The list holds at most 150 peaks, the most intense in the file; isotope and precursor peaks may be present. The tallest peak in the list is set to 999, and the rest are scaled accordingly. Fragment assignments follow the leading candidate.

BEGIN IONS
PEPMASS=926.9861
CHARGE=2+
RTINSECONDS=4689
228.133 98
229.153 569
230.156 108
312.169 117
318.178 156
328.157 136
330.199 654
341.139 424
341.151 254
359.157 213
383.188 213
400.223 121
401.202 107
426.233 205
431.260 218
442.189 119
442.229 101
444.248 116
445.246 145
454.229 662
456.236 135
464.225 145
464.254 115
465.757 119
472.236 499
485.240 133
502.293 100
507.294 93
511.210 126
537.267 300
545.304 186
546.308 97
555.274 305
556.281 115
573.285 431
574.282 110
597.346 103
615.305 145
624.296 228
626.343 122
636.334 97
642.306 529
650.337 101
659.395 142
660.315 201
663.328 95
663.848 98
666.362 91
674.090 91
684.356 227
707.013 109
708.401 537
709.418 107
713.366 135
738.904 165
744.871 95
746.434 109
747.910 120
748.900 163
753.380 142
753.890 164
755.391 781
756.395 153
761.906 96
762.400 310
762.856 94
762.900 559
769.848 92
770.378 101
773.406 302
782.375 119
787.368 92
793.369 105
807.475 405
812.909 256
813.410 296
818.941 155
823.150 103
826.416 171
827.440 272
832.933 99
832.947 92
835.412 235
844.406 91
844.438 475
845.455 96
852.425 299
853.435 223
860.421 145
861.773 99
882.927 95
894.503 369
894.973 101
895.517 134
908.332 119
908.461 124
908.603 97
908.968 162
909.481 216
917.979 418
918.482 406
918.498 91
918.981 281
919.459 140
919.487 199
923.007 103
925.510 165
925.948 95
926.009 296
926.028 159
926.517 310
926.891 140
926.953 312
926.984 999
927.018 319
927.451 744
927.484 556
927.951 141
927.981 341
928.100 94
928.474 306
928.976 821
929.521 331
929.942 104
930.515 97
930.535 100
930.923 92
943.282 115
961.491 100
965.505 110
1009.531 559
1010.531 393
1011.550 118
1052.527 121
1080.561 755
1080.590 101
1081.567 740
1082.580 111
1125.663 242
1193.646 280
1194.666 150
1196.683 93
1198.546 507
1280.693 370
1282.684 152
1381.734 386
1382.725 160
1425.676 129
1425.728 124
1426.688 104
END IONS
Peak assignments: 229.153 [y2 +PL] | 330.199 [y3 +T] | 708.401 [y6 +HLQ] | 807.475 [y7 +V] | 894.503 [y8 +S] | 1009.531 [y9 +D] | 1080.561 [y10 +A] | 1193.646 [y11 +L] | 1280.693 [y12 +S] | 1381.734 [y13 +T] | 747.910 [y14(2+) +L] | 359.157 [b4] | 472.236 [b5 +L] | 573.285 [b6 +T] | 660.315 [b7 +S] | 773.406 [b8 +L] | 844.438 [b9 +A] | 762.400 [b15(2+)] | 812.909 [b16(2+) +T] | 738.904 [y14-H2O(2+)] | 341.151 [b4-H2O] | 454.229 [b5-H2O] | 555.274 [b6-H2O] | 642.306 [b7-H2O] | 755.391 [b8-H2O] | 826.416 [b9-H2O] | 753.380 [b15-H2O(2+)] | 753.890 [b15-NH3(2+)] | 852.425 [b17-H2O(2+)] | 917.979 [precursor-H2O(2+)] | 926.984 [precursor(2+)] | 230.156 [y2 13C] | 556.281 [b6-H2O 13C] | 756.395 [b8-H2O 13C] | 762.900 [b15(2+) 13C] | 813.410 [b16(2+) 13C] | 918.482 [precursor-H2O(2+) 13C] | 918.981 [precursor-H2O(2+) 13C2] | 919.487 [precursor-H2O(2+) 13C3] | 927.484 [precursor(2+) 13C] | 927.981 [precursor(2+) 13C2] | 1010.531 [y9 13C] | 1081.567 [y10 13C]
Peptide matches:
  EAASLTSLADSVHLQTPL (confidence 99%)
PTMs: none; Molecular formula: C80H133N21O29; Calculated monoisotopic mass: 1851.9578 Da; Share of listed intensity explained: 50%; Protein match: Rabankyrin-5 (ANKFY1, Q9P2R3)

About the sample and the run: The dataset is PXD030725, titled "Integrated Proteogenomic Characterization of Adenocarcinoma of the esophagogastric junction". The sample derives from Homo sapiens. Conditions of this sample: material: esophagogastric junction tissue. The enzyme used for digestion was trypsin. What were the spectra measured on? autoflex.